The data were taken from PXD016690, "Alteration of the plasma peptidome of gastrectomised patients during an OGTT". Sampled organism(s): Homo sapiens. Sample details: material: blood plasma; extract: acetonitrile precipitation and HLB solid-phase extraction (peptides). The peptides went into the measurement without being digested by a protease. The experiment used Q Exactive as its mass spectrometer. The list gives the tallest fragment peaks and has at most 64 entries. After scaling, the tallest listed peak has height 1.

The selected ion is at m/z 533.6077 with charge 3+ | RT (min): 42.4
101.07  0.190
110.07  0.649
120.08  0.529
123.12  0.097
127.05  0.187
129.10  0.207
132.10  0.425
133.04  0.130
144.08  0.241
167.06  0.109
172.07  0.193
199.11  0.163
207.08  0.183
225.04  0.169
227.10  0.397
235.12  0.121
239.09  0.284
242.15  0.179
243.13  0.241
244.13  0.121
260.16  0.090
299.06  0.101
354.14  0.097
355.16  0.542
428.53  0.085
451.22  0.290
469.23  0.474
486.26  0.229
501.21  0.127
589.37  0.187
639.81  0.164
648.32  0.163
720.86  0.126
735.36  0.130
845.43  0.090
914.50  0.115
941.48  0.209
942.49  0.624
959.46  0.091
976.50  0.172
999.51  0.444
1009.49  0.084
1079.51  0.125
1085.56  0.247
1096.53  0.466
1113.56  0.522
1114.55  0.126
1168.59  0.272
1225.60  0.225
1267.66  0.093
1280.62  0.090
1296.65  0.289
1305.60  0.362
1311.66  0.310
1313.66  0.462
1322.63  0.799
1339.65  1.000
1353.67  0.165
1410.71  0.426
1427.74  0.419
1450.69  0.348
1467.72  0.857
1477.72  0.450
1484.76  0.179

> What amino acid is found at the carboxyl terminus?
Leucine or isoleucine, written L/I.

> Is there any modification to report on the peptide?
None.

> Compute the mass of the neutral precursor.
1597.801 Da, calculated as (m/z − 1.00728) × 3.

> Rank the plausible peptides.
{"NGPYRQLFHPEQL": "secure, 99%"}

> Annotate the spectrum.
1339.65: b11 | 1467.72: b12 | 1322.63: b11-NH3 | 110.07: immonium H | 355.16: int PEQ | 120.08: immonium F | 1113.56: b9 | 469.23: y4-NH3 | 1096.53: b9-NH3 | 1313.66: y10-NH3 | 1410.71: y11-NH3 | 132.10: y1 | 1427.74: y11 | 227.10: int PE | 1450.69: b12-NH3 | 1311.66: a11 | 1085.56: a9 | 144.08: a2 | 243.13: y2-NH3 | 486.26: y4 | 172.07: b2 | 101.07: immonium Q | 1484.76: y12 | 242.15: y2-H2O | 976.50: b8 | 199.11: int PE-CO | 235.12: int HP | 260.16: y2